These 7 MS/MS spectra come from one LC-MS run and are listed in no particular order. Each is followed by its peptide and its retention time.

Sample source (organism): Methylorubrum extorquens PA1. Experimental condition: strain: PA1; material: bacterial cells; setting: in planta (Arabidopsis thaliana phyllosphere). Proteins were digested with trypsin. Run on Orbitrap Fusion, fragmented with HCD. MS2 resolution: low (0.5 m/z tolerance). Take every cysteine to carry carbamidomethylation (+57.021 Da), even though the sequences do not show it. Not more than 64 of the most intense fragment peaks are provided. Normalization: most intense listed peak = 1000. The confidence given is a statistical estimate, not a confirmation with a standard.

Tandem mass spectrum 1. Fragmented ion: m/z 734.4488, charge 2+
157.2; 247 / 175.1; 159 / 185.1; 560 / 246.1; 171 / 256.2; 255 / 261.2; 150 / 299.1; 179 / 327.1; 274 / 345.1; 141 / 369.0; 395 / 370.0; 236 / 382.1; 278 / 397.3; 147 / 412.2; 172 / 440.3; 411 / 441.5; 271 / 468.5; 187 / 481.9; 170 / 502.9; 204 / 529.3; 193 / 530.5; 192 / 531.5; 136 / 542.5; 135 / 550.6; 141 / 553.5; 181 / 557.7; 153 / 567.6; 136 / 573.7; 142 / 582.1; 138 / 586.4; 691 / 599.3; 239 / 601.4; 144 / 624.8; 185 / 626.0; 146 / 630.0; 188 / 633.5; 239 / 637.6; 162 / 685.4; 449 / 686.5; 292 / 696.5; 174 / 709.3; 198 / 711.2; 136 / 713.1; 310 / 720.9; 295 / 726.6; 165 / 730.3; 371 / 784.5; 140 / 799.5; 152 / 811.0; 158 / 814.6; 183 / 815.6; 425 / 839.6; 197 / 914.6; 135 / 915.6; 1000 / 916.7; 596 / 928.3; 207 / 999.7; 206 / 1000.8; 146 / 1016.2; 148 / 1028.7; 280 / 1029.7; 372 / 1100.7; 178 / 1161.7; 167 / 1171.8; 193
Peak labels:
mz,ion
175.1,y1 +R
246.1,y2 +A
345.1,y3 +V
529.3,y5 +AL
586.4,y6 +G
685.4,y7 +V
814.6,y8 +E
915.6,y9 +T
1028.7,y10 +L
550.6,y11²⁺ +A
185.1,b2 +AL
440.3,b5 +IAA
553.5,b6 +L
327.1,y3-H2O
157.2,a2
412.2,a5
916.7,y9 M+1
Putative IDs:
1) ALIAALTEVGALVAR (99%)
RT (min): 96.1

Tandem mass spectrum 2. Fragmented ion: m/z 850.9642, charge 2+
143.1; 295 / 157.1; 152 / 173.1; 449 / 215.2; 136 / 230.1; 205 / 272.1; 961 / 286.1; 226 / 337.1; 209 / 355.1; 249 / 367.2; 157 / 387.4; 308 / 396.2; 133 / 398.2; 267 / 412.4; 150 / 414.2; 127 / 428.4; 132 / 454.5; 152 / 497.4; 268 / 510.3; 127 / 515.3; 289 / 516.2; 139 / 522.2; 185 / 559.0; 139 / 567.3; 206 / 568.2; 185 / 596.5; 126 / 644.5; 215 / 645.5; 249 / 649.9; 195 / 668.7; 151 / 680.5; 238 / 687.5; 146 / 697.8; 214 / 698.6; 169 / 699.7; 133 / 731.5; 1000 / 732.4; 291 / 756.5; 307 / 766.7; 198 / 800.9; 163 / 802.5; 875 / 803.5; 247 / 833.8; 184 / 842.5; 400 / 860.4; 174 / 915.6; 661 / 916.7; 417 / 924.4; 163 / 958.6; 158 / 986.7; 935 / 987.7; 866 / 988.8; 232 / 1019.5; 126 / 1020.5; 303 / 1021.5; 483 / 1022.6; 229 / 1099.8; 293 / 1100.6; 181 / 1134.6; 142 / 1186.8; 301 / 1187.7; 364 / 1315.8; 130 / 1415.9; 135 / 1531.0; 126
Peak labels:
mz,ion
272.1,y2 +PR
428.4,y4 +GV
644.5,y6 +ES
731.5,y7 +S
802.5,y8 +A
915.6,y9 +L
986.7,y10 +A
1099.8,y11 +I
1186.8,y12 +S
1415.9,y14 +TQ
173.1,b2 +TA
286.1,b3 +L
387.4,b4 +T
687.5,a7
497.4,b5-H2O or y5-H2O
515.3,y5 or b5
842.5,prec-H2O²⁺
732.4,y7 M+1
803.5,y8 M+1
916.7,y9 M+1
Putative IDs:
1) TALTQSIALASESGVPR (99%)
RT (min): 65.9

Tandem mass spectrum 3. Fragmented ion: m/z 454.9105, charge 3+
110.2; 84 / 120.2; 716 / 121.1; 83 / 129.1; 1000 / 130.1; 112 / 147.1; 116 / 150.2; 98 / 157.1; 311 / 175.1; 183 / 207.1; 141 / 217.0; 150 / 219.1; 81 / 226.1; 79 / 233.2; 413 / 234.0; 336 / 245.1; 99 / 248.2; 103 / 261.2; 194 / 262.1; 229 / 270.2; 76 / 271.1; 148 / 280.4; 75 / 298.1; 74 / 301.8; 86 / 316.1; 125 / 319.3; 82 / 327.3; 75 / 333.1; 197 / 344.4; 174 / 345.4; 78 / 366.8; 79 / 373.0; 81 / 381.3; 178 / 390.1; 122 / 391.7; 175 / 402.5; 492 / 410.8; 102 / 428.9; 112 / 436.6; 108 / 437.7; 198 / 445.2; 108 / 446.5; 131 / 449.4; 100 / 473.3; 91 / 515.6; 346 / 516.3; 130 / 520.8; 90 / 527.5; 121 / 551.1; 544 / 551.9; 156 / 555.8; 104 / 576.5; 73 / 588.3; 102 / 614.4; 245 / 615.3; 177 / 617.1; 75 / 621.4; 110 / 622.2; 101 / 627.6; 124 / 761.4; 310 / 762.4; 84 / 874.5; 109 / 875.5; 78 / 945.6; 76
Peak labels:
mz,ion
147.1,y1 +K
248.2,y2 +T
319.3,y3 +A
614.4,y6 +SAH
761.4,y7 +F
381.3,y7²⁺
874.5,y8 +L
437.7,y8²⁺
945.6,y9 +A
473.3,y9²⁺
316.1,y9³⁺
157.1,b2 +GV
271.1,b3 +N
301.8,b6²⁺ +FAL
129.1,a2 or y1-H2O
110.2,H immonium
120.2,F immonium
762.4,y7 M+1
875.5,y8 M+1
Putative IDs:
1) GVNFALFSAHATK (99%)
RT (min): 53.6

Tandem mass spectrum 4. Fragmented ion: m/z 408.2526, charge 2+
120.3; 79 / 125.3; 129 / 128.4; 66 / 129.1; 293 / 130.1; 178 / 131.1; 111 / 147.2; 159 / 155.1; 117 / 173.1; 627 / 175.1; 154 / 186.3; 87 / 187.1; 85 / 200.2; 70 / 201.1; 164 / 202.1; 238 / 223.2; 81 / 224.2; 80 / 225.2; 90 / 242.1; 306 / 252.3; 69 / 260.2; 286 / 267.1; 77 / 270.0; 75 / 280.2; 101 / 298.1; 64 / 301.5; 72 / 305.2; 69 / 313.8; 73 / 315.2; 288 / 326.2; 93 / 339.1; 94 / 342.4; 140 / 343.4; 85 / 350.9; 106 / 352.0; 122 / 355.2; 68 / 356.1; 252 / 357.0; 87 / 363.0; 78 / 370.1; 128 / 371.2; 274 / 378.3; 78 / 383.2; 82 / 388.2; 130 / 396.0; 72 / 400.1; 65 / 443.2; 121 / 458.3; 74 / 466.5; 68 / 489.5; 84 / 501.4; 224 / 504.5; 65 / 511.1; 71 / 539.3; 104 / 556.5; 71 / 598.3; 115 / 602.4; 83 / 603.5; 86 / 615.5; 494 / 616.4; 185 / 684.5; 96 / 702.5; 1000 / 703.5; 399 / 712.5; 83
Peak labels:
mz,ion
147.2,y1 +K
260.2,y2 +L
388.2,y3 +Q
501.4,y4 +L
615.5,y5 +N
702.5,y6 +S
201.1,b2 +LS
315.2,b3 +N
556.5,b5 +LQ
129.1,y1-H2O
298.1,b3-NH3
173.1,a2
616.4,y5 M+1
703.5,y6 M+1
Putative IDs:
1) LSNLQLK (99%)
RT (min): 30.2

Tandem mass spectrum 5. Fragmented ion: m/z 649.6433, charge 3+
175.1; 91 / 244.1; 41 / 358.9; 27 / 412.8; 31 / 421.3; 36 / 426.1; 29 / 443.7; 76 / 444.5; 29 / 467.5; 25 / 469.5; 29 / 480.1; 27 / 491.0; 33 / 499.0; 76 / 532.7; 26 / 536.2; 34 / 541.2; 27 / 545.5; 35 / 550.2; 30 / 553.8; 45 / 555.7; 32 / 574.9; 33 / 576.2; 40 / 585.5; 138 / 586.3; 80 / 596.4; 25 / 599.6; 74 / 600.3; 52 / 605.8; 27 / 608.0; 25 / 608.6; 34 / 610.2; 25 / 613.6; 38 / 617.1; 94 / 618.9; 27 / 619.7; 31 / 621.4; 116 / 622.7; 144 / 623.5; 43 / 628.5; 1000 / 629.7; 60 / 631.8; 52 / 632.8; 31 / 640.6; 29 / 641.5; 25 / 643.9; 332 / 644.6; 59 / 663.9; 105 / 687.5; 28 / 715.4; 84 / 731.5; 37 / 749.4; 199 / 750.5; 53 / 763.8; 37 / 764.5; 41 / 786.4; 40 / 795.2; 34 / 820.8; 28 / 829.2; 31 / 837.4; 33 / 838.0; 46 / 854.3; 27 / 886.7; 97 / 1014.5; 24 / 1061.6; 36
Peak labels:
mz,ion
175.1,y1 +R
421.3,y3 +FV
621.4,y5 +AE
749.4,y6 +Q
1014.5,y8 +QH
617.1,y10²⁺ +AM[+15.9949]
715.4,b6
786.4,b7 +A
1061.6,b9 +M[+15.9949]Q
663.9,b11²⁺ +HQ
837.4,b14²⁺ +AEF
886.7,b15²⁺ or y7
643.9,prec-H2O³⁺
750.5,y6 M+1
Putative IDs:
1) SRDVQEAM[+15.9949]QHQAEFVR (99%)
RT (min): 22.5

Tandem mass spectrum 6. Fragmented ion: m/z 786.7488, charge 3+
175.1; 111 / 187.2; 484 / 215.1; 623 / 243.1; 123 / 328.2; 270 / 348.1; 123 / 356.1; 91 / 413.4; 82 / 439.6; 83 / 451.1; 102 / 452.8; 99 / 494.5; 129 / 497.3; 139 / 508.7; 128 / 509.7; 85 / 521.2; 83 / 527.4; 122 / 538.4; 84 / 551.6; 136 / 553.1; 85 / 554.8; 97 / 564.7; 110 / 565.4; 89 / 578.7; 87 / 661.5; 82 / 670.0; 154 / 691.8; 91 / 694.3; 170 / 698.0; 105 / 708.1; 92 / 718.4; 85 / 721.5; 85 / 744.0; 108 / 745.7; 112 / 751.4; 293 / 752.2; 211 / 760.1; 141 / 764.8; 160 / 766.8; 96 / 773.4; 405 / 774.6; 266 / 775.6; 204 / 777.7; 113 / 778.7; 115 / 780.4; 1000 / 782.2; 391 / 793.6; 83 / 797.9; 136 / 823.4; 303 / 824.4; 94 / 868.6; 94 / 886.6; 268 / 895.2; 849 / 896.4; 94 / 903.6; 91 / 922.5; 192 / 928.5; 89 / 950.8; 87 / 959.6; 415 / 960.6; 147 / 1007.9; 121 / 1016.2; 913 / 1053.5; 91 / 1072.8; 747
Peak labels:
mz,ion
175.1,y1 +R
451.1,y3 +FE
694.3,y5 +EN
823.4,y6 +E
922.5,y7 +V
895.2,y15²⁺
959.6,y16²⁺ +E
1016.2,y17²⁺ +L
1072.8,y18²⁺ +I
215.1,b2 +TL
328.2,b3 +I
527.4,b9²⁺
187.2,a2
824.4,y6 M+1
Putative IDs:
1) TLILEPTRELAAQVEENFER (99%)
RT (min): 85.5

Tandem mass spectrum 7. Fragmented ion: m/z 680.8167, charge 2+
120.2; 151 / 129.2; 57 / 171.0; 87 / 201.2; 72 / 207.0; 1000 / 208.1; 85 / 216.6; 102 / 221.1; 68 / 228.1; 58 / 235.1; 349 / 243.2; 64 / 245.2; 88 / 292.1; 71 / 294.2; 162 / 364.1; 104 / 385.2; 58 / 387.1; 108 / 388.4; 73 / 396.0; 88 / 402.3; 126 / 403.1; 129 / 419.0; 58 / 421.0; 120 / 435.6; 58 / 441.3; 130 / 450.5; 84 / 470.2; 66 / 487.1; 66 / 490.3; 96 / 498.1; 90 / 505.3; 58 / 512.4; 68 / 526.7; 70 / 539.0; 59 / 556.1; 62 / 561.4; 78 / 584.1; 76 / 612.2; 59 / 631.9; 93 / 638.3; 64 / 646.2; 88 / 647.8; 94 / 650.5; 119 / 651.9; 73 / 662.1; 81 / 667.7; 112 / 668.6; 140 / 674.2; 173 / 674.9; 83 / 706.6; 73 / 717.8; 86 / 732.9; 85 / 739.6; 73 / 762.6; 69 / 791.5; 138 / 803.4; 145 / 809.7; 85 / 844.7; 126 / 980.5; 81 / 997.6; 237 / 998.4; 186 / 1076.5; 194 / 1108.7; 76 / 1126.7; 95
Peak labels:
mz,ion
294.2,y2 +FK
441.3,y3 +F
512.4,y4 +A
809.7,y7 +EPA
997.6,y9 +GM
1126.7,y10 +E
235.1,b2 +SF
364.1,b3 +E
421.0,b4 +G
129.2,y1-H2O
791.5,y7-H2O
980.5,y9-NH3
1108.7,y10-H2O
403.1,b4-H2O
207.0,a2
120.2,F immonium
998.4,y9 M+1
Putative IDs:
1) SFEGMEPAAFFK (99%)
RT (min): 77.3